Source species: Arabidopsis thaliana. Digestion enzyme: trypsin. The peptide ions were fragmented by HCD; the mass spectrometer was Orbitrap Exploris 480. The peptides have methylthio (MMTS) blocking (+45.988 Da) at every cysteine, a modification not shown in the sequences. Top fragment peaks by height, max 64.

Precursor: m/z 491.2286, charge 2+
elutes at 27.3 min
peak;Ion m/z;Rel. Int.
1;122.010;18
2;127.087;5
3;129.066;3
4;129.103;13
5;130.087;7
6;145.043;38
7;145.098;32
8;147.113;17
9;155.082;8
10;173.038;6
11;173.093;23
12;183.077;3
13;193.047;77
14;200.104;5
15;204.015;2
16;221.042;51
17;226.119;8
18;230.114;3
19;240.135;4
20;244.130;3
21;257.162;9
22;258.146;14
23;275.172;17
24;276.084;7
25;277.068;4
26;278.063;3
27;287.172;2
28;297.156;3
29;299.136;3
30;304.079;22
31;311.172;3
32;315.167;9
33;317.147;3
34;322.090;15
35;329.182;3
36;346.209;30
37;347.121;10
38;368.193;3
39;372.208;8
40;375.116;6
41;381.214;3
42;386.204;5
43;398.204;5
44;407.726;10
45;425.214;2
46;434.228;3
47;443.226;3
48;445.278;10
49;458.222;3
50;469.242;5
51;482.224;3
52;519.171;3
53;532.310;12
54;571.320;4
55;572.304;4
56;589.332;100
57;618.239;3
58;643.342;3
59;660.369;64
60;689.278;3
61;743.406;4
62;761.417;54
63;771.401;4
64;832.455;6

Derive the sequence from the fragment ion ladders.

The neutral mass calculated from the precursor m/z 491.2286 and charge 2+ is 980.443 Da.

y series, C-terminal residue first, counted from water plus a proton (19.018):
y1 147.113: +128.095 = K
y2 275.172: +128.059 = Q
y3 346.209: +71.037 = A
y4 445.278: +99.069 = V
y5 532.310: +87.032 = S
y6 589.332: +57.022 = G
y7 660.369: +71.037 = A
y8 761.417: +101.048 = T
y9 832.455: +71.038 = A
The whole peptide (MH+) lies 148.99 above the last y ion, matching C(+45.99)

b ladder from the N-terminus, baseline proton = 1.007:
b2 221.042: +220.035 = a gap that could be A + C(+45.99)
b3 322.090: +101.048 = T

The matching sequence is CATAGSVAQK, which has a calculated mass of 980.442 Da.

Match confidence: 0.99
Interpreted peaks:
y6 589.332
a2 193.047
y7 660.369
y8 761.417
b2 221.042
AT-CO internal 145.098
y3 346.209
AT internal 173.093
b3-H2O 304.079
a1 122.010
y2 275.172
y1 147.113
b3 322.090
y2-NH3 258.146
y1-H2O 129.103
y5 532.310
y9-H2O(2+) 407.726
y4 445.278
AGSV internal 315.167
y2-H2O 257.162
AT-H2O internal 155.082
y8-H2O(2+) 372.208
ATA-H2O internal 226.119
y1-NH3 130.087
b4-H2O 375.116
y9 832.455
AQ internal 200.104
SVAQ internal 386.204
y8-H2O 743.406
y6-NH3 572.304
y6-H2O 571.320
ATA internal 244.130
b7-H2O 618.239
y8(2+) 381.214
b8-H2O 689.278
precursor-H2O(2+) 482.224
y7-NH3 643.342
y3-NH3 329.182
b6-H2O 519.171
TAG internal 230.114
AG internal 129.066
TAGS internal 317.147